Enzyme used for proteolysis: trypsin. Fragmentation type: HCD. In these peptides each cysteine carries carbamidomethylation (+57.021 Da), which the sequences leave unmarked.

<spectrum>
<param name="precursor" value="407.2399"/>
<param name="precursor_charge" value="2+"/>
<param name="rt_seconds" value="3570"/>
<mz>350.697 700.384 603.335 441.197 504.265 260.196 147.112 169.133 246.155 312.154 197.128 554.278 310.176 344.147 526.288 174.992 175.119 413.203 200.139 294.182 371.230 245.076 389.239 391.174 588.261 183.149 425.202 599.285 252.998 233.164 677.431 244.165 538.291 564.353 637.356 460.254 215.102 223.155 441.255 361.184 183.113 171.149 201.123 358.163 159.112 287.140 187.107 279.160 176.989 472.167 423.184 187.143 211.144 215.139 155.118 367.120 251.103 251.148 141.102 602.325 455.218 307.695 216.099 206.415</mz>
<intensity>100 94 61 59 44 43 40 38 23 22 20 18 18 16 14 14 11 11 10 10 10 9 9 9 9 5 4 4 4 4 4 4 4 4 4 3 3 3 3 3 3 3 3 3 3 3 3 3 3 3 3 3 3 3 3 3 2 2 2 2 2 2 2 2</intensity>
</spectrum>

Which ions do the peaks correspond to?
147.112 = y1 +K, 260.196 = y2 +I, 389.239 = y3 +E, 504.265 = y4 +D, 603.335 = y5 +V, 700.384 = y6 +P, 350.697 = y6^2, 211.144 = b2 +IP, 554.278 = b5 +VDE, 371.230 = y3-H2O, 183.149 = a2, 526.288 = a5, 169.133 = internal PV-CO, 187.107 = internal VD-CO, 197.128 = internal PV, 215.102 = internal VD, 245.076 = internal DE, 312.154 = internal PVD, 344.147 = internal VDE, 358.163 = internal DEI, 441.197 = internal PVDE

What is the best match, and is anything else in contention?
1. IPVDEIK	99%

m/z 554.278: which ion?
The signal at m/z 554.278 corresponds to b5, namely the first 5 residues (IPVDE), charge 1+.

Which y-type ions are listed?
y1, y2, y3, y4, y5 and y6.

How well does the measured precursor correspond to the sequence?
Expected m/z 407.2395; deviation +1.1 ppm.

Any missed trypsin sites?
No.